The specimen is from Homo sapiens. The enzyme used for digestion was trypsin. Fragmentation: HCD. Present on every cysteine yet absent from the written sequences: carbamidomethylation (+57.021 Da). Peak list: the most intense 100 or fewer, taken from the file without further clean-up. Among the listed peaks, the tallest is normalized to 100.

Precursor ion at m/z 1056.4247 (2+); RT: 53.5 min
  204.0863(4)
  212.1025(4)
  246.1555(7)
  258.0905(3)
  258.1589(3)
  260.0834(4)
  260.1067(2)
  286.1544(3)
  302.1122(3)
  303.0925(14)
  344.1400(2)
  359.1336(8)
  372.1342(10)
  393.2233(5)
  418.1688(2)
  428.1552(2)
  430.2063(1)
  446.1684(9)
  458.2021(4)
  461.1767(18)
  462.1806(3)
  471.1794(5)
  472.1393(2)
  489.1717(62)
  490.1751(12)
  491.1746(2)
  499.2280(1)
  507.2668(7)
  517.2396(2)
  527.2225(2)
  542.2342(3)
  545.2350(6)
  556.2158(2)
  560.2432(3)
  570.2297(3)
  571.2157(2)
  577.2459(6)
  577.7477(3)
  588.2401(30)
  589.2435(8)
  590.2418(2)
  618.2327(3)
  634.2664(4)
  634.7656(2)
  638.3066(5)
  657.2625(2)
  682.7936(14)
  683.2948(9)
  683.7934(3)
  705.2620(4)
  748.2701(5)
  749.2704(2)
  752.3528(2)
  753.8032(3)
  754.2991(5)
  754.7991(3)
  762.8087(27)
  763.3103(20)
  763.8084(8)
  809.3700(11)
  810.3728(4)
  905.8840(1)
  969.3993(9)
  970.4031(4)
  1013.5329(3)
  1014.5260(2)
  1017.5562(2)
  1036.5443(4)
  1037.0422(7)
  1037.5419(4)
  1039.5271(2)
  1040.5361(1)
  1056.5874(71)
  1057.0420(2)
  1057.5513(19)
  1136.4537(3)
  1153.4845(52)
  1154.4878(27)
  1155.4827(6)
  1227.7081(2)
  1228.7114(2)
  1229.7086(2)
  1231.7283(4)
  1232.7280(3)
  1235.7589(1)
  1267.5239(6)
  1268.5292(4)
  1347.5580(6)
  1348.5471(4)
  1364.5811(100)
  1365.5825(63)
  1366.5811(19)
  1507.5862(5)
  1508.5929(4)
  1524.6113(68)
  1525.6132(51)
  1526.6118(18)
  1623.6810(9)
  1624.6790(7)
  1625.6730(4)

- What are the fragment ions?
  y2	246.1555
y3	393.2233
y4	507.2668
y5	638.3066
y6	752.3528
y7	809.3700
y8	969.3993
y10	1153.4845
y10++	577.2459
y11	1267.5239
y11++	634.2664
y12	1364.5811
y12++	682.7936
y13	1524.6113
y13++	762.8087
y14	1623.6810
b3	303.0925
b4	489.1717
b5	588.2401
b6	748.2701
y10-NH3	1136.4537
y12-NH3	1347.5580
y13-NH3	1507.5862
y13-H2O++	753.8032
y13-NH3++	754.2991
b5-H2O	570.2297
a4	461.1767
a5	560.2432
internal-PN	212.1025
internal-CP	258.0905
internal-WV-CO	258.1589
internal-VC	260.1067
internal-WV	286.1544
internal-DW	302.1122
internal-GDW	359.1336
internal-CPN	372.1342
internal-GDWV	458.2021
internal-PNPSC	556.2158
a4 M+1	462.1806
b4 M+1	490.1751
b4 M+2	491.1746
y10++ M+1	577.7477
b5 M+1	589.2435
b5 M+2	590.2418
y11++ M+1	634.7656
y12++ M+1	683.2948
y12++ M+2	683.7934
b6 M+1	749.2704
y13-NH3++ M+1	754.7991
y13++ M+1	763.3103
y13++ M+2	763.8084
y7 M+1	810.3728
y8 M+1	970.4031
y10 M+1	1154.4878
y10 M+2	1155.4827
y11 M+1	1268.5292
y12 M+1	1365.5825
y12 M+2	1366.5811
y13-NH3 M+1	1508.5929
y13 M+1	1525.6132
y13 M+2	1526.6118
y14 M+1	1624.6790
y14 M+2	1625.6730

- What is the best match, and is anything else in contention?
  {"[Carbamyl]-SGDWVCPNPSCGNMNFAR": "very strong"}